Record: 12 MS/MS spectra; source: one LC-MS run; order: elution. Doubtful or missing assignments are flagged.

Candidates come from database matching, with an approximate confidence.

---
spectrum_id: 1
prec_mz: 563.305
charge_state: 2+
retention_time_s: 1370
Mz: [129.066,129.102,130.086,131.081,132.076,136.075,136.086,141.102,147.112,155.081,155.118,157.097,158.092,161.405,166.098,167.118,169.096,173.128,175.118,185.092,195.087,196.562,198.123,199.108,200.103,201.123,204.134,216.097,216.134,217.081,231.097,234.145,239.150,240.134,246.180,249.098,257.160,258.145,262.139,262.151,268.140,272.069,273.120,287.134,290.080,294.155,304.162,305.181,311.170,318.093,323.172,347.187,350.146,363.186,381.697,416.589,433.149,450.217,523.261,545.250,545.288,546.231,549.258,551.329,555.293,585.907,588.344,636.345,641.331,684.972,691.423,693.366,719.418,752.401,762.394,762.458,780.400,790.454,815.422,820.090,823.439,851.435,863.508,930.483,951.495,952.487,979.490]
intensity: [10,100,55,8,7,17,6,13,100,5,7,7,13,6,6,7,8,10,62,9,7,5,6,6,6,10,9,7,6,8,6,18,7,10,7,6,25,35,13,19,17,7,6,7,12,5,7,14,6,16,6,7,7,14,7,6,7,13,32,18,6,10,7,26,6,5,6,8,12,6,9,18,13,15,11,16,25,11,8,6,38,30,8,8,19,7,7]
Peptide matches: {"(+26.02)-QRPDLGSAQK": "85%"}
Backbone bonds with an ion: 8 of 9
Organism: Homo sapiens
Matched peaks: 129.102 [y1-H2O], 130.086 [y1-NH3], 147.112 [y1], 155.081 [b1], 216.097 [GSA internal], 257.160 [y2-H2O], 258.145 [y2-NH3], 287.134 [SAQ internal], 294.155 [b2-NH3], 347.187 [b6 2+], 381.697 [b7-H2O 2+], 523.261 [b4], 636.345 [b5], 693.366 [b6], 752.401 [a7], 762.394 [b7-H2O], 780.400 [b7], 815.422 [y8], 823.439 [a8], 851.435 [b8], 951.495 [a9], 979.490 [b9]

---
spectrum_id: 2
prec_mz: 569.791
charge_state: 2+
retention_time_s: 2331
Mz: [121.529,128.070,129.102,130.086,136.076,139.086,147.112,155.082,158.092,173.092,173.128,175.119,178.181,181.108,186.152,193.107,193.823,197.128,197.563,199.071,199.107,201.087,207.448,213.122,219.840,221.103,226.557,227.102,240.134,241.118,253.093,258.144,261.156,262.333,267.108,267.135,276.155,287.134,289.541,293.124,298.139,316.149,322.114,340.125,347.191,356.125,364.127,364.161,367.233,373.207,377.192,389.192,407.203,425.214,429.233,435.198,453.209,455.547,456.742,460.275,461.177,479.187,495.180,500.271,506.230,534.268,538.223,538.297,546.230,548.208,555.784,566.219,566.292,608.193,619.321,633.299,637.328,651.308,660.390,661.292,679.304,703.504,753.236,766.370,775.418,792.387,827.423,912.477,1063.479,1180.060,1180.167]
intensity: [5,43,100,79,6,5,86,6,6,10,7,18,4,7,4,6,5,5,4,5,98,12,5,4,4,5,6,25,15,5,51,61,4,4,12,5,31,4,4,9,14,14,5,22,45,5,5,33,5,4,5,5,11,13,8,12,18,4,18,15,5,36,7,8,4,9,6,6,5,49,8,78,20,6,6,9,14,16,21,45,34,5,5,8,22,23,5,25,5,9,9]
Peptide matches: {"(+26.02)-AEHDSILAEK": "90%"}
Backbone bonds with an ion: 8 of 9
Organism: Homo sapiens
Matched peaks: 129.102 [y1-H2O], 130.086 [y1-NH3], 147.112 [y1], 173.092 [AE-CO internal], 199.107 [a2], 201.087 [AE internal], 227.102 [b2], 253.093 [HD internal], 258.144 [y2-H2O], 267.108 [EH internal], 276.155 [y2], 298.139 [DSI-H2O internal], 316.149 [DSI internal], 322.114 [HDS-H2O internal], 340.125 [HDS internal], 347.191 [y3], 364.161 [b3], 429.233 [DSIL internal], 453.209 [HDSI internal], 456.742 [y8 2+], 460.275 [y4], 461.177 [b4-H2O], 479.187 [b4], 538.223 [a5], 548.208 [b5-H2O], 566.219 [b5], 651.308 [a6], 660.390 [y6], 661.292 [b6-H2O], 679.304 [b6], 775.418 [y7], 792.387 [b7], 912.477 [y8]

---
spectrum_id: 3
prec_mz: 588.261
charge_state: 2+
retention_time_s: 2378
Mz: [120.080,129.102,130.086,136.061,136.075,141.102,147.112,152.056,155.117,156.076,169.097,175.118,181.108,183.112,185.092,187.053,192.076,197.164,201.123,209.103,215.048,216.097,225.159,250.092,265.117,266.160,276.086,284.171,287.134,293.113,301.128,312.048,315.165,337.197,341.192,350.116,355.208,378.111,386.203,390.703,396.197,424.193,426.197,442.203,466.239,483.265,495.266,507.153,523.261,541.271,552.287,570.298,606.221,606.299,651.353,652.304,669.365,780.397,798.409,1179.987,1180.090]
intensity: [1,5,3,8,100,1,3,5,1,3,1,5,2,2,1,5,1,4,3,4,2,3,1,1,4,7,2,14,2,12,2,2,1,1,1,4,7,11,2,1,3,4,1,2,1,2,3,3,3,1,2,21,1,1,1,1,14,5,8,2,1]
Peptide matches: {"C(+39.99)AYEVSQAHK": "75%"}
Matched peaks: 129.102 [y1-H2O], 130.086 [y1-NH3], 136.075 [imm Y], 147.112 [y1], 181.108 [AH-CO internal], 187.053 [a2], 209.103 [AH internal], 215.048 [b2], 216.097 [SQ internal], 265.117 [YE-CO internal], 266.160 [y2-H2O], 284.171 [y2], 287.134 [SQA internal], 293.113 [YE internal], 315.165 [VSQ internal], 337.197 [y3-H2O], 350.116 [a3], 355.208 [y3], 378.111 [b3], 386.203 [VSQA internal], 390.703 [y7-H2O 2+], 424.193 [SQAH internal], 466.239 [y4-NH3], 483.265 [y4], 507.153 [b4], 552.287 [y5-H2O], 570.298 [y5], 606.221 [b5], 651.353 [y6-H2O], 669.365 [y6], 780.397 [y7-H2O], 798.409 [y7]

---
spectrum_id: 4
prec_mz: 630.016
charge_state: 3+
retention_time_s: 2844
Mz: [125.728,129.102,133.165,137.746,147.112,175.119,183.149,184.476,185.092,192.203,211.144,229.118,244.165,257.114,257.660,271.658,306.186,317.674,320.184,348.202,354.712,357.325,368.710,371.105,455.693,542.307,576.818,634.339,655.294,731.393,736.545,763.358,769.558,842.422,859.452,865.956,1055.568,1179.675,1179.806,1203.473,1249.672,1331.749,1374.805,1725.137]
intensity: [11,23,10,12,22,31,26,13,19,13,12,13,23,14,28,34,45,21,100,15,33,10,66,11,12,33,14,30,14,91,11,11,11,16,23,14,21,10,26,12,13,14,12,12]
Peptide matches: {"PLHPPPPPPVQPPQHPR": "99%"}
Chemical formula: C89H134N26O20
Backbone bonds with an ion: 10 of 16
Organism: Homo sapiens
Matched peaks: 175.119 [y1], 183.149 [a2], 211.144 [b2], 271.658 [b5 2+], 317.674 [y5 2+], 320.184 [b6 2+], 348.202 [b3], 368.710 [b7 2+], 542.307 [b5], 576.818 [y10 2+], 634.339 [y5], 731.393 [y6], 842.422 [y7-NH3], 859.452 [y7], 1055.568 [y9], 1249.672 [y11]

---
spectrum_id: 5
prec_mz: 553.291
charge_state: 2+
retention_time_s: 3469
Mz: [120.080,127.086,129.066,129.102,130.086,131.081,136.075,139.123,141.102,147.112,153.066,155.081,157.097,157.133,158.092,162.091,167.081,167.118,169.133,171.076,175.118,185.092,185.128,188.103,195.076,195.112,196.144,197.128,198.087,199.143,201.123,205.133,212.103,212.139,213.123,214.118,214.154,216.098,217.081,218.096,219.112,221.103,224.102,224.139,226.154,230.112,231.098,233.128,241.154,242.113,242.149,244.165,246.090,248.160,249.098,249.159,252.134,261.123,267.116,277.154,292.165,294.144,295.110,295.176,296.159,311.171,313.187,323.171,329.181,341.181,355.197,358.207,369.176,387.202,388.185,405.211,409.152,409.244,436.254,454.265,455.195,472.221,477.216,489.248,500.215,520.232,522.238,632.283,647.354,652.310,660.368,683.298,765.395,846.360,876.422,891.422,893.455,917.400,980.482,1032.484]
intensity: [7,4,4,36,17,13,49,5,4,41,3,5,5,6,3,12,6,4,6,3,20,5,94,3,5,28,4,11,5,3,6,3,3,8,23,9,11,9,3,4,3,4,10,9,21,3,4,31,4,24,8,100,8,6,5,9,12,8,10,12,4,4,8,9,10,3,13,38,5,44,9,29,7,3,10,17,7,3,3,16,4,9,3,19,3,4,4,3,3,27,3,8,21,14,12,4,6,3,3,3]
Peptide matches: {"(+26.02)-VSQLYMNPK": "90%"}
Backbone bonds with an ion: 8 of 8
Organism: Homo sapiens
Matched peaks: 129.102 [y1-H2O], 130.086 [y1-NH3], 136.075 [imm Y], 147.112 [y1], 185.128 [a2], 188.103 [SQ-CO internal], 195.112 [b2-H2O], 198.087 [SQ-H2O internal], 212.103 [NP internal], 213.123 [b2], 214.154 [QL-CO internal], 216.098 [SQ internal], 218.096 [MN-CO internal], 226.154 [y2-H2O], 242.149 [QL internal], 244.165 [y2], 246.090 [MN internal], 249.159 [LY-CO internal], 267.116 [YM-CO internal], 277.154 [LY internal], 295.110 [YM internal], 311.171 [SQL-H2O internal], 313.187 [a3], 323.171 [b3-H2O], 329.181 [SQL internal], 341.181 [b3], 358.207 [y3], 405.211 [QLY internal], 409.152 [YMN internal], 436.254 [b4-H2O], 454.265 [b4], 472.221 [y4-NH3], 489.248 [y4], 522.238 [LYMN internal], 652.310 [y5], 765.395 [y6], 876.422 [y7-NH3], 893.455 [y7], 980.482 [y8]

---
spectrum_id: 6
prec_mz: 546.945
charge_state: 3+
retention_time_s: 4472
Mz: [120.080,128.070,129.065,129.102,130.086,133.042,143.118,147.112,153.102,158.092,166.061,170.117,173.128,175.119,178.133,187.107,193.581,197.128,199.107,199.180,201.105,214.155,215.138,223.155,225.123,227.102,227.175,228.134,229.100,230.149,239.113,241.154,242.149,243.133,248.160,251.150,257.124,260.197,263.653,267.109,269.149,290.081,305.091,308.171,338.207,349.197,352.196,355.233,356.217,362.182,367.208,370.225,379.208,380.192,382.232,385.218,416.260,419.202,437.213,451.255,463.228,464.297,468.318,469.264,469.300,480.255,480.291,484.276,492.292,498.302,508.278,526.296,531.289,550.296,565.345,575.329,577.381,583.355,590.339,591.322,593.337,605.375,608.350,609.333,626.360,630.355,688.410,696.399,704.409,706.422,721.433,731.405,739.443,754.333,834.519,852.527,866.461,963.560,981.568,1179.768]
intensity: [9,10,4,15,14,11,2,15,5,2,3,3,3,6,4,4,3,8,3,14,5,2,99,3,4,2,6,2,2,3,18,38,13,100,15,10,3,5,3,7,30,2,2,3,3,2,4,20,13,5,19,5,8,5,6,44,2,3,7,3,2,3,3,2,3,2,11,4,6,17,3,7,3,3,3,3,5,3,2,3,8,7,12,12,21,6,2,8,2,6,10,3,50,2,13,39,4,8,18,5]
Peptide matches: {"(+26.02)-LELSGC(+57.02)EQGLHEIK": "30%"}
Matched peaks: 129.102 [y1-H2O], 130.086 [y1-NH3], 133.042 [imm C(cam)], 147.112 [y1], 241.154 [a2], 260.197 [y2], 263.653 [y4 2+], 269.149 [b2], 382.232 [b3], 451.255 [b4-H2O], 469.264 [b4], 508.278 [b5-H2O], 696.399 [y6]

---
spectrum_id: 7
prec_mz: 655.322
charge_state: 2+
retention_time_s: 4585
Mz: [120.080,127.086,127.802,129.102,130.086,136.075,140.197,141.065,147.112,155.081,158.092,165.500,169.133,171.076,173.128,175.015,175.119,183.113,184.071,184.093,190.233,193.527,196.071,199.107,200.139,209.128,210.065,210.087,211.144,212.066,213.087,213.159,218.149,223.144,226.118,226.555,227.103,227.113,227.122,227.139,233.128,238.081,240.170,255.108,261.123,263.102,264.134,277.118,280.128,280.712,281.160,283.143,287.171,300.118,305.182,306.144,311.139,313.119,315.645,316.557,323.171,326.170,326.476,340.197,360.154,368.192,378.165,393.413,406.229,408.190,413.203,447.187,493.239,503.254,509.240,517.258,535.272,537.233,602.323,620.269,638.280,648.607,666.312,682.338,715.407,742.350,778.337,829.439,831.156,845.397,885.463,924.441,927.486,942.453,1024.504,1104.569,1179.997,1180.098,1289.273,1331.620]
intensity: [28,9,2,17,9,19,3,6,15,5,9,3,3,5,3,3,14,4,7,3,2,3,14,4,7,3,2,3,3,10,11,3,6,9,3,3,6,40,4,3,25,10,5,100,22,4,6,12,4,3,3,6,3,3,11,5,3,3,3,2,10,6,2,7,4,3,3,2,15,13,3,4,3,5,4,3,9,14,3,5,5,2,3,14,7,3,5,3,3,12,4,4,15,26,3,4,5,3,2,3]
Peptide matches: {"(+26.02)-NNIPYFETSAK": "90%"}
Backbone bonds with an ion: 10 of 10
Organism: Homo sapiens
Matched peaks: 120.080 [imm F], 129.102 [y1-H2O], 130.086 [y1-NH3], 136.075 [imm Y], 141.065 [b1], 147.112 [y1], 200.139 [y2-H2O], 211.144 [IP internal], 218.149 [y2], 227.113 [a2], 233.128 [PY-CO internal], 238.081 [b2-NH3], 255.108 [b2], 261.123 [PY internal], 277.118 [FE internal], 283.143 [YF-CO internal], 287.171 [y3-H2O], 305.182 [y3], 311.139 [YF internal], 340.197 [a3], 360.154 [FET-H2O internal], 368.192 [b3], 378.165 [FET internal], 406.229 [y4], 408.190 [PYF internal], 517.258 [y5-H2O], 535.272 [y5], 537.233 [PYFE internal], 638.280 [PYFET internal], 682.338 [y6], 845.397 [y7], 924.441 [y8-H2O], 942.453 [y8]

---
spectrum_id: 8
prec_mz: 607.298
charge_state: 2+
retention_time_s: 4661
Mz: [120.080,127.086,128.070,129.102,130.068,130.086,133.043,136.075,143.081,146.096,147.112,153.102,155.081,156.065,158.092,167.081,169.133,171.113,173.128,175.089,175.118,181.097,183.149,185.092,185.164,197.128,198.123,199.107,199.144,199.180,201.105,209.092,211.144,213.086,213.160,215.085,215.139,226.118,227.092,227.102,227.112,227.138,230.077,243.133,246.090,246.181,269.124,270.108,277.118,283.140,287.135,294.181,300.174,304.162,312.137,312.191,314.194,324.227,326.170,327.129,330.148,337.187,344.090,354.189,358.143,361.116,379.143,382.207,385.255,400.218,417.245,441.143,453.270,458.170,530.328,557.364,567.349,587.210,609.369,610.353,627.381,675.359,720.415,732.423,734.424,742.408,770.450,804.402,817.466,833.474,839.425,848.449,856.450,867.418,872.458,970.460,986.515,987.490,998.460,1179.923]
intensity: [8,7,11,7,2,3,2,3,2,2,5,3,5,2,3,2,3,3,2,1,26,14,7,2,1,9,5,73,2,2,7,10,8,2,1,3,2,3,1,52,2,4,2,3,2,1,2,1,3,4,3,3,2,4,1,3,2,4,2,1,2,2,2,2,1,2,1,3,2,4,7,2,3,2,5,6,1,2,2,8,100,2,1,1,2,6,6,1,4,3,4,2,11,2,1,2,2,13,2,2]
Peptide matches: {"(+26.02)-EAMNDPLLER": "90%"}
Backbone bonds with an ion: 9 of 9
Organism: Homo sapiens
Matched peaks: 128.070 [a1], 156.065 [b1], 158.092 [y1-NH3], 175.118 [y1], 183.149 [PL-CO internal], 185.092 [DP-CO internal], 199.107 [a2], 209.092 [b2-H2O], 211.144 [PL internal], 213.086 [DP internal], 215.139 [LE-CO internal], 227.102 [b2], 230.077 [ND internal], 243.133 [LE internal], 246.090 [MN internal], 287.135 [y2-NH3], 304.162 [y2], 314.194 [y5 2+], 324.227 [PLL internal], 326.170 [DPL internal], 327.129 [NDP internal], 330.148 [a3], 358.143 [b3], 361.116 [MND internal], 400.218 [y3-NH3], 417.245 [y3], 453.270 [PLLE internal], 458.170 [MNDP internal], 530.328 [y4], 587.210 [b5], 609.369 [y5-H2O], 610.353 [y5-NH3], 627.381 [y5], 742.408 [y6], 839.425 [y7-NH3], 856.450 [y7], 970.460 [y8-NH3], 987.490 [y8]

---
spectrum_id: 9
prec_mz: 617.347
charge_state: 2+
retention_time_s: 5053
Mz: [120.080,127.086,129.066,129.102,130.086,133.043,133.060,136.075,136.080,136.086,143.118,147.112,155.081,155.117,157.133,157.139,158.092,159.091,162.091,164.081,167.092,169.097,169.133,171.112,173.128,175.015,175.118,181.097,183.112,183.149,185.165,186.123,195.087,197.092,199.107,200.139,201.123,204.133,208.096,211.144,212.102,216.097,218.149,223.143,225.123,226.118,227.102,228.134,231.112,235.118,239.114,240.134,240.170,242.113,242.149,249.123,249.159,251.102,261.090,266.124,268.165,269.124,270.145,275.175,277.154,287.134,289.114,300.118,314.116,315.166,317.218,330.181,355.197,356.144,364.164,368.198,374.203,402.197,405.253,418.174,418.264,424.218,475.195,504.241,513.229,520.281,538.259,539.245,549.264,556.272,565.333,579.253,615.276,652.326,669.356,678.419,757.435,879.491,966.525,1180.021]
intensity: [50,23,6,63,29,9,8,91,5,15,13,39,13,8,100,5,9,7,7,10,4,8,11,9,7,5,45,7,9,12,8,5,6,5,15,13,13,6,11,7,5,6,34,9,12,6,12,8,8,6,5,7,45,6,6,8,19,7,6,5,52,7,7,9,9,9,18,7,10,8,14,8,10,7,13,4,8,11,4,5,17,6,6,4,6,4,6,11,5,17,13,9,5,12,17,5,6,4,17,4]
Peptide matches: {"(+26.02)-LQSSNIFTVAK": "90%"}
Backbone bonds with an ion: 8 of 10
Organism: Homo sapiens
Matched peaks: 120.080 [imm F], 129.102 [y1-H2O], 130.086 [y1-NH3], 147.112 [y1], 200.139 [y2-H2O], 201.123 [y2-NH3], 218.149 [y2], 240.170 [a2], 268.165 [b2], 289.114 [SSN internal], 315.166 [SNI internal], 317.218 [y3], 355.197 [b3], 402.197 [SSNI internal], 418.264 [y4], 424.218 [b4-H2O], 538.259 [b5-H2O], 539.245 [b5-NH3], 556.272 [b5], 565.333 [y5], 652.326 [b6-NH3], 669.356 [b6], 678.419 [y6], 879.491 [y8], 966.525 [y9]

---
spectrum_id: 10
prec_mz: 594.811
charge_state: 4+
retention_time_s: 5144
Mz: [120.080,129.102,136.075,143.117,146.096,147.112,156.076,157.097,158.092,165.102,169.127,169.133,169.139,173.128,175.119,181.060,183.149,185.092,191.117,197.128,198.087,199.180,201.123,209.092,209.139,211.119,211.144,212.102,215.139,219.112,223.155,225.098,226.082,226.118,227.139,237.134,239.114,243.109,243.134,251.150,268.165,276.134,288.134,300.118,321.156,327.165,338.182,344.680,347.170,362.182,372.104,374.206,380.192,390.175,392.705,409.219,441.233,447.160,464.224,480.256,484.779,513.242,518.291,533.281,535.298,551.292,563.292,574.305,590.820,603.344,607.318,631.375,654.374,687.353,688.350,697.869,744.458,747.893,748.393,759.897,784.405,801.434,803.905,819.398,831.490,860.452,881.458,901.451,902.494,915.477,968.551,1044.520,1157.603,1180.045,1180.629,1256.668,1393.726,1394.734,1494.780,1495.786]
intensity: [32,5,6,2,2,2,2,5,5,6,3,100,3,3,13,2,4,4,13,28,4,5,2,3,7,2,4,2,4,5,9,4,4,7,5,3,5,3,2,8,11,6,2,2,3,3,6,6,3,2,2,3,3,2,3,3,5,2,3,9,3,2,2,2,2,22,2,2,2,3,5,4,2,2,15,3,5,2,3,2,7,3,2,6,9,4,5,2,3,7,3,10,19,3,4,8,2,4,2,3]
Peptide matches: {"(+26.02)-AVAFQNPQTHVIENLHAAAYR": "85%"}
Backbone bonds with an ion: 16 of 20
Organism: Homo sapiens
Matched peaks: 120.080 [imm F], 136.075 [imm Y], 158.092 [y1-NH3], 169.133 [a2], 175.119 [y1], 191.117 [AF-CO internal], 197.128 [b2], 209.139 [HV-CO internal], 211.119 [TH-CO internal], 212.102 [NP internal], 215.139 [IE-CO internal], 219.112 [AF internal], 223.155 [LH-CO internal], 226.118 [PQ internal], 237.134 [HV internal], 239.114 [TH internal], 243.109 [QN internal], 243.134 [IE internal], 251.150 [LH internal], 268.165 [b3], 276.134 [FQ internal], 321.156 [y2-NH3], 327.165 [PQT internal], 338.182 [y2], 344.680 [y6 2+], 347.170 [AFQ internal], 390.175 [FQN internal], 392.705 [y7-NH3 2+], 409.219 [y3], 464.224 [PQTH internal], 480.256 [y4], 551.292 [y5], 563.292 [PQTHV internal], 688.350 [y6], 747.893 [y13 2+], 748.393 [y13 2+ isotope], 784.405 [y7-NH3], 801.434 [y7], 860.452 [y15 2+], 915.477 [y8], 1044.520 [y9], 1157.603 [y10], 1256.668 [y11], 1393.726 [y12], 1494.780 [y13], 1495.786 [y13 isotope]

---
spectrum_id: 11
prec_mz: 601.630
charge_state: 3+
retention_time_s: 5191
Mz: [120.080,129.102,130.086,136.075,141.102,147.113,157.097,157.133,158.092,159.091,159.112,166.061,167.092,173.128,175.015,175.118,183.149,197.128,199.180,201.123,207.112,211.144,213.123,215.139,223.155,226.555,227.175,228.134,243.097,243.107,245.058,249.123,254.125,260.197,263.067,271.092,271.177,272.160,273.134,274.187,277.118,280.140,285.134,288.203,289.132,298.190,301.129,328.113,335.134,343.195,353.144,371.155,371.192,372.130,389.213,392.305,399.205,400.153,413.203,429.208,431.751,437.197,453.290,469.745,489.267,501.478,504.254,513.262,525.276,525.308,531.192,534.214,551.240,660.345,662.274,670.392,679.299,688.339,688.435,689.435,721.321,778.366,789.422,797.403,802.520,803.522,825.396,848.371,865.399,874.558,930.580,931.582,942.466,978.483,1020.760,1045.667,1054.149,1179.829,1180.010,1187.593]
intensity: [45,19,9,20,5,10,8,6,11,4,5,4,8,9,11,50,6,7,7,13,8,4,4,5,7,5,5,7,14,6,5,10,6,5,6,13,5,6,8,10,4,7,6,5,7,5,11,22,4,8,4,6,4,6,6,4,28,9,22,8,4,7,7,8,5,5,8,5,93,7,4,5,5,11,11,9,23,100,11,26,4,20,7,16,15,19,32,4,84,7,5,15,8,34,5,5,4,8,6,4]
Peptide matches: {"(+26.02)-NRLDYHISVQNMMR": "85%"}
Backbone bonds with an ion: 9 of 13
Organism: Homo sapiens
Matched peaks: 136.075 [imm Y], 158.092 [y1-NH3], 173.128 [IS-CO internal], 175.118 [y1], 201.123 [IS internal], 228.134 [VQ internal], 243.107 [QN internal], 273.134 [YH-CO internal], 280.140 [b2-NH3], 289.132 [y2-NH3], 301.129 [YH internal], 413.203 [b6 2+], 429.208 [SVQN internal], 437.197 [y3], 469.745 [b7 2+], 504.254 [b8-H2O 2+], 513.262 [b8 2+], 525.276 [b4], 534.214 [y4-NH3], 551.240 [y4], 660.345 [a5], 662.274 [y5-NH3], 679.299 [y5], 688.339 [b5], 778.366 [y6], 797.403 [a6], 825.396 [b6], 848.371 [y7-NH3], 865.399 [y7], 978.483 [y8]

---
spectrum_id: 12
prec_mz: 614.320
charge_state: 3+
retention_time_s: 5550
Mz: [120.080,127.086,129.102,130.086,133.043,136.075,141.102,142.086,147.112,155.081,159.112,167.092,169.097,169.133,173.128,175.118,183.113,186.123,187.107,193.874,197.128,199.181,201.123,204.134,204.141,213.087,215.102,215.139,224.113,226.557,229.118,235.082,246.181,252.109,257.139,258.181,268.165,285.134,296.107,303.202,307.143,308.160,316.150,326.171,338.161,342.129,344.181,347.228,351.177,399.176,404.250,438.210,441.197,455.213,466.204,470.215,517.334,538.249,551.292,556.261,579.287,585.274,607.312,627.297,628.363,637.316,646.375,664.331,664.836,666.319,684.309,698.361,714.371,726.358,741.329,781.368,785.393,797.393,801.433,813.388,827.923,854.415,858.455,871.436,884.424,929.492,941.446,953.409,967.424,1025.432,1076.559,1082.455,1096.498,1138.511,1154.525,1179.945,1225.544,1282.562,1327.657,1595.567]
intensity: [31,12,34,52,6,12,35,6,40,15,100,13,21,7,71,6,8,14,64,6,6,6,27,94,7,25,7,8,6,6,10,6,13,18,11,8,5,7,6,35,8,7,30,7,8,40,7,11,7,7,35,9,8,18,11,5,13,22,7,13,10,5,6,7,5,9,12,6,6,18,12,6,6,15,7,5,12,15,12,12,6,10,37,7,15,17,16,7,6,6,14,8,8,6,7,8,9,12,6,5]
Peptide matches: unidentified

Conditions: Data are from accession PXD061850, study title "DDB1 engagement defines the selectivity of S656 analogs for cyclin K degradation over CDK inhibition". Sample: Homo sapiens. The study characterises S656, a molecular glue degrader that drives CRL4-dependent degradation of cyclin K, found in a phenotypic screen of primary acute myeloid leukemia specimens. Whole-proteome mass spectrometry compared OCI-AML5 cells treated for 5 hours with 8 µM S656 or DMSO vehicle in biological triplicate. Experimental condition: strain: OCI-AML5; material: cells. Digestion was done with trypsin. Acquired on Q Exactive HF with HCD.